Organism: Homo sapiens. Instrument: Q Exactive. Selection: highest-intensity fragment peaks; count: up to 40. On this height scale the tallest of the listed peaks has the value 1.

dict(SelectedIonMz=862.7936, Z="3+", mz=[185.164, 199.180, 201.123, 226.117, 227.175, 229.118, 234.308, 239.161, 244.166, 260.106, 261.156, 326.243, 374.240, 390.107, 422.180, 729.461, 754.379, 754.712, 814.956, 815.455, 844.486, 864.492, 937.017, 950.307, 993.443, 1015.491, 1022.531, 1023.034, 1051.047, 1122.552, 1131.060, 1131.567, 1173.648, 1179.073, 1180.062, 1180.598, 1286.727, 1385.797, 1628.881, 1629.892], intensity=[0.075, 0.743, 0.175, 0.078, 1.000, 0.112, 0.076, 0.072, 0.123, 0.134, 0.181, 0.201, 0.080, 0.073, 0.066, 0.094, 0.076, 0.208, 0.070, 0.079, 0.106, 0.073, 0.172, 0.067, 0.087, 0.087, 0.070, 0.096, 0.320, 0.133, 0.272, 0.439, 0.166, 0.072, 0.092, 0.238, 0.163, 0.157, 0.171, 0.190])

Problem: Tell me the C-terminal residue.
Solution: K (lysine).

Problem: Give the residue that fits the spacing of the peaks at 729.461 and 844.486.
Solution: The gap amounts to 115.025; the matching residue is aspartate (D) at residue mass 115.027.

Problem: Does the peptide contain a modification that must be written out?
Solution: Yes, list carbamidomethylation on C4.

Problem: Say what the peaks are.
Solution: 261.156 is y2, 374.240 is y3, 729.461 is y6, 844.486 is y7, 1173.648 is y10, 1286.727 is y11, 1385.797 is y12, 1628.881 is y14, 814.956 is y14(2+), 864.492 is y15(2+), 1022.531 is y19(2+), 1051.047 is y20(2+), 1131.060 is y21(2+), 754.379 is y21(3+), 1180.598 is y22(2+), 227.175 is b2, 326.243 is b3, 1015.491 is b11, 1122.552 is y21-NH3(2+), 199.180 is a2, 201.123 is internal-LS, 229.118 is internal-ID, 260.106 is internal-VC[Carbamidomethyl], 390.107 is internal-C[Carbamidomethyl]GGD, 815.455 is y14(2+) 13C, 1023.034 is y19(2+) 13C, 1131.567 is y21(2+) 13C, 1629.892 is y14 13C

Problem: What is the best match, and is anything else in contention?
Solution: ILVC[Carbamidomethyl]GGDGSVGWVLSEIDKLNLNK
Confidence: 0.99
Lower-ranked matches: none found